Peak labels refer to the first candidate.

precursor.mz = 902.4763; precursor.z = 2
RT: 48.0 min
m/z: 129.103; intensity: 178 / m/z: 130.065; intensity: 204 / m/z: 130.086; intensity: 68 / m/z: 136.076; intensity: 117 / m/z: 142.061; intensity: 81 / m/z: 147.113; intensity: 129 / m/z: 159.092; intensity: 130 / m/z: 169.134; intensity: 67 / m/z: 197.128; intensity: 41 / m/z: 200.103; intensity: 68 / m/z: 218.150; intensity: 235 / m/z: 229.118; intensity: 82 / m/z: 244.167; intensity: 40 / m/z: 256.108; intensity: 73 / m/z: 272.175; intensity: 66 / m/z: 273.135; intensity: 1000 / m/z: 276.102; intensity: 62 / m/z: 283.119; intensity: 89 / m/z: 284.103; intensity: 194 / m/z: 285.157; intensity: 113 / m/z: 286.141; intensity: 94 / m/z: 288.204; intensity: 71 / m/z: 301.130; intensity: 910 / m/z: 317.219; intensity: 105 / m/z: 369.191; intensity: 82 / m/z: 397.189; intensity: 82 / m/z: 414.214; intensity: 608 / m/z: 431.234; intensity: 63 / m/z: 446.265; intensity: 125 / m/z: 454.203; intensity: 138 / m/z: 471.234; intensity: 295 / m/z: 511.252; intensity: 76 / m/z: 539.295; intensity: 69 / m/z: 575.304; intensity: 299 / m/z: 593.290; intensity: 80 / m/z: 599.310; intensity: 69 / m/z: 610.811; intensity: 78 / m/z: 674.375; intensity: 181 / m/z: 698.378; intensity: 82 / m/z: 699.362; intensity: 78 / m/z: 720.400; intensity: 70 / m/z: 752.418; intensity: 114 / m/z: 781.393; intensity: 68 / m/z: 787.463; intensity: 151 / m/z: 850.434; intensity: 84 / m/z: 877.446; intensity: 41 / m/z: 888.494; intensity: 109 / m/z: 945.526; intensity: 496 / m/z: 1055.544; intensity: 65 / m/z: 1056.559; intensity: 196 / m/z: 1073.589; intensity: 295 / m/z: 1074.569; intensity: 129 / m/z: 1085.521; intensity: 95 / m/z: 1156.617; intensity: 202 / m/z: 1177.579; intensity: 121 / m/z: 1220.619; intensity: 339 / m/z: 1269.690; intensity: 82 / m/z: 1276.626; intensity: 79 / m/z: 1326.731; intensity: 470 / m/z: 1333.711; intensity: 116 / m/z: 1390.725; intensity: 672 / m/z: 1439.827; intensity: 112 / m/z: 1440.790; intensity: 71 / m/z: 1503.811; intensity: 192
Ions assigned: 147.113 y1 +K; 218.150 y2 +A; 317.219 y3 +V; 446.265 y4 +E; 575.304 y5 +E; 674.375 y6 +V; 787.463 y7 +L; 945.526 y9 +GT; 1073.589 y10 +Q; 1220.619 y11 +M[Oxidation]; 610.811 y11++; 1333.711 y12 +L; 1390.725 y13 +G; 1503.811 y14 +L; 301.130 b2 +NW; 414.214 b3 +L; 471.234 b4 +G; 129.103 y1-H2O; 130.086 y1-NH3; 1056.559 y10-NH3; 1156.617 y11-CH4SO; 1326.731 y13-CH4SO; 283.119 b2-H2O; 284.103 b2-NH3; 397.189 b3-NH3; 273.135 a2; 229.118 internal VE; 276.102 internal M[Oxidation]Q; 431.234 internal LGLM[Oxidation]; 159.092 immonium W
Proposed sequence: NWLGLM[Oxidation]QGTLVEEVAK (confidence 99%)
Modifications: oxidation on M6; Share of listed intensity explained: 73%; Bonds covered: 13 of 15; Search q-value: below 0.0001

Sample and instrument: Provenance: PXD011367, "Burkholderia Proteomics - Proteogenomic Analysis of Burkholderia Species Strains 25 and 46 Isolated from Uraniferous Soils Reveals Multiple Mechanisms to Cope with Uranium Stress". Origin (species): Burkholderia sp. H5.7(2011). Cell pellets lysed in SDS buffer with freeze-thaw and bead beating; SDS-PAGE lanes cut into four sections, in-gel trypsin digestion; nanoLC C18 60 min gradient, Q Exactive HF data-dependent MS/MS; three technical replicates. Conditions of this sample: strain: SRS-46; genome: SAMN08567954; material: cells; treatment: untreated (no uranium); dose: 0 µM uranium; time: 1 day; medium: 4 M medium with 0.04% yeast extract. Cleavage enzyme: trypsin.